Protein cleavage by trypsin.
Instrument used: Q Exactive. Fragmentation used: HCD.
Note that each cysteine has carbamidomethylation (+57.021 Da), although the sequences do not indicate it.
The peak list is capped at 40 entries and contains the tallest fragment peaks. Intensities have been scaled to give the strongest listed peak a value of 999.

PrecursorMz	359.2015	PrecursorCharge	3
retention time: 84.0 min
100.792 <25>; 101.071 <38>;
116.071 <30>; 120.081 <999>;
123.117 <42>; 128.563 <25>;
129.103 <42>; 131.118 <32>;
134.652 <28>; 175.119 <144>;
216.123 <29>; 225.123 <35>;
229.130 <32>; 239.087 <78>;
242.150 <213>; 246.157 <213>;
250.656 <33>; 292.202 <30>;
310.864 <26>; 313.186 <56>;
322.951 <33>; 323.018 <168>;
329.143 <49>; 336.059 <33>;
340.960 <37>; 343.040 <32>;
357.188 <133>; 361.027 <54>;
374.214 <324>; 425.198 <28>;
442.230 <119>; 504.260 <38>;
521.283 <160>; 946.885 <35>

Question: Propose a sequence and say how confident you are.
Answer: {"LQAEIFQAR": 0.99}

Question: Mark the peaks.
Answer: 101.071 = immonium Q, 120.081 = immonium F, 175.119 = y1, 225.123 = b2-NH3, 229.130 = y2-NH3, 242.150 = b2, 246.157 = y2, 313.186 = b3, 357.188 = y3-NH3, 374.214 = y3, 442.230 = b4, 504.260 = y4-NH3, 521.283 = y4

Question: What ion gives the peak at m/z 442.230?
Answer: Assignment for m/z 442.230: b4, i.e. the first 4 residues (LQAE), charge 1+.

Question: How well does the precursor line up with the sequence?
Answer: Calculated m/z 359.2013 implies an error of +0.4 ppm.

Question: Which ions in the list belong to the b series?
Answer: b2, b3 and b4.